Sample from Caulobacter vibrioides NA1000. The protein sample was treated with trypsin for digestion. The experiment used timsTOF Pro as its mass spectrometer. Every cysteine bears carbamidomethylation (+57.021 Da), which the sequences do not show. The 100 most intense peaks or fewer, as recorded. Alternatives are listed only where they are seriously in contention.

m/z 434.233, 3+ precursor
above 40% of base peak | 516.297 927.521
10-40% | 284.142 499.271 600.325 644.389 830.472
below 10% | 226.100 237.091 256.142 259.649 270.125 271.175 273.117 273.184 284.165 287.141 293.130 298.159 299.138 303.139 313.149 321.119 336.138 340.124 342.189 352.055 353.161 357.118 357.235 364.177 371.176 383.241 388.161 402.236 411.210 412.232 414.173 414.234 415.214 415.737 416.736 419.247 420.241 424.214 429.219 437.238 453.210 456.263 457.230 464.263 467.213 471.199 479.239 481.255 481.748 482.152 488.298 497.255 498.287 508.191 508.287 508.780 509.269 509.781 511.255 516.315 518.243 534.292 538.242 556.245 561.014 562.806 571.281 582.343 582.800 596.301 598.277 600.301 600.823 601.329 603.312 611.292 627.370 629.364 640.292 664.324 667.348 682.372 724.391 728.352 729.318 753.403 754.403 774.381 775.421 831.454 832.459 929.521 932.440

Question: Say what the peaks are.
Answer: 419.247: y3 +MLR; 516.297: y4 +P; 644.389: y5 +K; 830.472: y6 +W; 415.737: y6^2+; 927.521: y7 +P; 464.263: y7^2+; 600.325: y11^2+; 271.175: y2-NH3; 498.287: y4-H2O; 499.271: y4-NH3; 627.370: y5-NH3; 534.292: y9-H2O^2+; 562.806: y10-H2O^2+; 453.210: b6-H2O; 273.117: internal GGAS; 313.149: internal GASP; 412.232: internal PWK; 600.823: y11^2+ M+1

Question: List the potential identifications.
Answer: TGGASPWKPMLR
Posterior probability: 99%

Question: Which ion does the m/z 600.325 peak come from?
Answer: At m/z 600.325: y11^2+, corresponding to the last 11 residues (GGASPWKPMLR), charge 2+.

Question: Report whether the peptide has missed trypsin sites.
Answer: Count: 0.

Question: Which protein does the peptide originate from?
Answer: Nodulin-21 / CCC1-related protein (CCNA_00754, A0A0H3C5H0), residues 199 to 210.